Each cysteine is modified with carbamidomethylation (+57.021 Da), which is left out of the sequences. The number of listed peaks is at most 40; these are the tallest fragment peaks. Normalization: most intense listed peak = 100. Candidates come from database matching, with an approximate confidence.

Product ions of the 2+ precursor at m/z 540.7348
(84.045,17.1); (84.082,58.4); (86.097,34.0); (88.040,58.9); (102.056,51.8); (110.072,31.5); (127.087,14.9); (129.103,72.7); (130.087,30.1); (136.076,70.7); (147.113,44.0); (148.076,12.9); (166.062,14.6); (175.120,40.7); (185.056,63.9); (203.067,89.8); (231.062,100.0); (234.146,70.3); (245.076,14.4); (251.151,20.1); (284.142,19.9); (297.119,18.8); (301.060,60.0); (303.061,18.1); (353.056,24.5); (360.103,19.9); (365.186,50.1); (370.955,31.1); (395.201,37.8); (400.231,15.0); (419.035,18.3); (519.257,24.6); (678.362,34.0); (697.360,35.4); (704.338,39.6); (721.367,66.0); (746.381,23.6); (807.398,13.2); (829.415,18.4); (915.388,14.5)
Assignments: 147.113 = y1 +K; 234.146 = y2 +S; 365.186 = y3 +M; 721.367 = y6 +GQK[Carbamyl]; 231.062 = b2 +DD; 360.103 = b3 +E; 129.103 = y1-18; 130.087 = y1-17; 519.257 = y4-17; 704.338 = y6-17; 88.040 = a1; 203.067 = a2; 84.045 = E-18 immonium; 84.082 = K-17 immonium; 102.056 = E immonium
First choice: DDEGQK[Carbamyl]MSK (fairly confident, 90%)
Molecular formula: C41H69N13O19S; Mass error: -0.3 ppm; Share of listed intensity explained: 53%; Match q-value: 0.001; Precursor neutral mass: 1079.455 Da

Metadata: Organism: Enterobacter cloacae. Recorded for this sample: strain: ATCC 23355; material: cell lysate; extract: streptavidin enrichment of click-labelled proteins. Protein digestion was performed with trypsin. Measured on Q Exactive Plus. Processing: isotope clusters collapsed and converted to charge 1; other peaks left as measured.